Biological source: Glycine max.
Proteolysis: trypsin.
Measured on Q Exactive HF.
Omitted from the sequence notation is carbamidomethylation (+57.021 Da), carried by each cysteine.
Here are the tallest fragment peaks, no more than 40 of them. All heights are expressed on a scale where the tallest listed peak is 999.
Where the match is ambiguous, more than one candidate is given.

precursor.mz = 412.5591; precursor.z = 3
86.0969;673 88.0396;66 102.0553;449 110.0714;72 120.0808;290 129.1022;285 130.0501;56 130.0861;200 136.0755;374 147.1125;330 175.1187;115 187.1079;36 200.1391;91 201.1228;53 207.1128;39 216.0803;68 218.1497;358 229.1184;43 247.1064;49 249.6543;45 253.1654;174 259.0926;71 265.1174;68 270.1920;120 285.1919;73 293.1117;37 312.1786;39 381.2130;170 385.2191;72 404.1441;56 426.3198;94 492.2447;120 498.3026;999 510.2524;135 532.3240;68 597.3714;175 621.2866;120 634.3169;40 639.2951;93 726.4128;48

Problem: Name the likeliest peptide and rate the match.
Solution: LRLDVEEYAK - 99%

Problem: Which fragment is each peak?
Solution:
86.0969: imm(L/I)
88.0396: imm(D)
102.0553: imm(E)
129.1022: y1-18
130.0861: y1-17
136.0755: imm(Y)
147.1125: y1
200.1391: y2-18
201.1228: y2-17
218.1497: y2
229.1184: int(LD)
249.6543: b4^2
253.1654: b2-17
259.0926: int(EE)
265.1174: int(EY-28)
270.1920: b2
293.1117: int(EY)
381.2130: y3
385.2191: int(RLD)
492.2447: y4-18
498.3026: b4
510.2524: y4
597.3714: b5
621.2866: y5-18
639.2951: y5
726.4128: b6

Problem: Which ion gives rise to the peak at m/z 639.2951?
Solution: mz=639.2951; ion=y5; description=the last 5 residues (EEYAK), charge 1+

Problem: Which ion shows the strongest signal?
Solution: m/z 498.3026 is b4: the first 4 residues (LRLD), charge 1+.

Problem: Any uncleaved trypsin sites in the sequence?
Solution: Missed cleavage count: 1; located after R2.

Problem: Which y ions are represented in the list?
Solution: y1, y2, y3, y4 and y5.